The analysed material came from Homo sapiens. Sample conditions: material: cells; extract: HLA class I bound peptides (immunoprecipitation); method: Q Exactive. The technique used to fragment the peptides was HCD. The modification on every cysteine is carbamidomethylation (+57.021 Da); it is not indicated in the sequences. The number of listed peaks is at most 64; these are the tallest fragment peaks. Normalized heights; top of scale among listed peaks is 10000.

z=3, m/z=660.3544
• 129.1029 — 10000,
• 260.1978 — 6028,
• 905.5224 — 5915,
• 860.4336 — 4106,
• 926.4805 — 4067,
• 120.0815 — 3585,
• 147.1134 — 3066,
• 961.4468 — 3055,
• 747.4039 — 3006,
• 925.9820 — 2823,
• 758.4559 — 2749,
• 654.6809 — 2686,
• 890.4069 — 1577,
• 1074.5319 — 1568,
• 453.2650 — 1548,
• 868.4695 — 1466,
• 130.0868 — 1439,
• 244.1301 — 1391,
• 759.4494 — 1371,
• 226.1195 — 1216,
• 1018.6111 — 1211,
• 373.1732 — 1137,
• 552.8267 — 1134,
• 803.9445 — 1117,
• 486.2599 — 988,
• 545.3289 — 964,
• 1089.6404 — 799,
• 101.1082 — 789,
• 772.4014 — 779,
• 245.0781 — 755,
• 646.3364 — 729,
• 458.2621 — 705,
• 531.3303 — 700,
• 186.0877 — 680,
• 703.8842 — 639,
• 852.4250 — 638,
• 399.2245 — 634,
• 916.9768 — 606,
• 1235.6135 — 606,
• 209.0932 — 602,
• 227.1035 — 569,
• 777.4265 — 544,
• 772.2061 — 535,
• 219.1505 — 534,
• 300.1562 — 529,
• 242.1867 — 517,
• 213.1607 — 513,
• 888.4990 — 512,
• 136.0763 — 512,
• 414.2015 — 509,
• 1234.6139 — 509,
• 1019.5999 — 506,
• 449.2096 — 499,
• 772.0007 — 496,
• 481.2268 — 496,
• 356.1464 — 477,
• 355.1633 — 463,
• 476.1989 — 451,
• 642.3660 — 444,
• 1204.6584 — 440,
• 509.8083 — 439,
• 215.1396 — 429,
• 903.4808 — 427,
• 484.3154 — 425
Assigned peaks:
y1 +K 147.1134
y2 +L 260.1978
y4 +RD 531.3303
y6 +VQ 758.4559
y7 +F 905.5224
y7++ 453.2650
y8 +I 1018.6111
y8++ 509.8083
y9 +A 1089.6404
y9++ 545.3289
y10 +D 1204.6584
y12++ +TT 703.8842
y13++ +S 747.4039
y14++ +I 803.9445
y15++ +E 868.4695
y16++ +D 925.9820
b2 +KD 244.1301
b3 +E 373.1732
b4 +I 486.2599
b8 890.4069
b9 +A 961.4468
b9++ 481.2268
b10 +I 1074.5319
b15++ 860.4336
b16++ +L 916.9768
y1-H2O 129.1029
y1-NH3 130.0868
y2-H2O 242.1867
y5-NH3 642.3660
y7-NH3 888.4990
b2-H2O 226.1195
b2-NH3 227.1035
b3-H2O 355.1633
b3-NH3 356.1464
a1 101.1082
a4 458.2621
parent-NH3+++ 654.6809
internal-DE 245.0781
internal-DAI 300.1562
imm. F 120.0815
y16++ isotope 926.4805
Peptide: KDEISTTDAIFVQRDLK (0.99)
Formula: C86H143N23O30; Theoretical neutral mass: 1978.0371 Da; Intensity explained: 84%; Bond coverage: 13 of 16; From protein: Plasminogen activator inhibitor 1 (SERPINE1, P05121); Observed mass: 1978.041 Da; Order not fixed by the main ion series: V12-Q13, R14-D15